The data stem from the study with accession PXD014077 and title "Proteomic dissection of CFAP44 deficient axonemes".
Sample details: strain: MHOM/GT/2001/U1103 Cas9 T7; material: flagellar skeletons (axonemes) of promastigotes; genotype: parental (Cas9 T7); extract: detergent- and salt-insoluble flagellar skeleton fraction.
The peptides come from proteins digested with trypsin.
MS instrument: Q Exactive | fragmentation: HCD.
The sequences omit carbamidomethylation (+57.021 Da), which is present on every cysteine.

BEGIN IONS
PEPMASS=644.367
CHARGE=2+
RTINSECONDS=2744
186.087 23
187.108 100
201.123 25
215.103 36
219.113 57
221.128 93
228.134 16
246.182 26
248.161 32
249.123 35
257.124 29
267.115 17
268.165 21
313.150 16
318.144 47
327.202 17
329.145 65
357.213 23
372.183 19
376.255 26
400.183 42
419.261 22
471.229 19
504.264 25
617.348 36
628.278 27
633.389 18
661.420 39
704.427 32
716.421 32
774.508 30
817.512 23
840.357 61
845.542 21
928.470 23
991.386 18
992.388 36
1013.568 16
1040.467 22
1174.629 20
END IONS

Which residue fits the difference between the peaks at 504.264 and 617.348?
Subtraction gives 113.084, which matches the residue mass of leucine or isoleucine (L/I) (113.084).

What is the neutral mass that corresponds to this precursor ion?
In daltons, 1286.719, from (m/z − 1.00728) × 2.

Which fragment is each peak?
y2 +VK 246.182; y4 +EE 504.264; y5 +I 617.348; y6 +V 716.421; y11 1174.629; b2 +IS 201.123; y3-H2O 357.213

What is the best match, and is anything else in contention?
ISGSNLVIEEVK
Posterior probability: 90%

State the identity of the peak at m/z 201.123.
The m/z 201.123 peak is b2, meaning the first 2 residues (IS), charge 1+.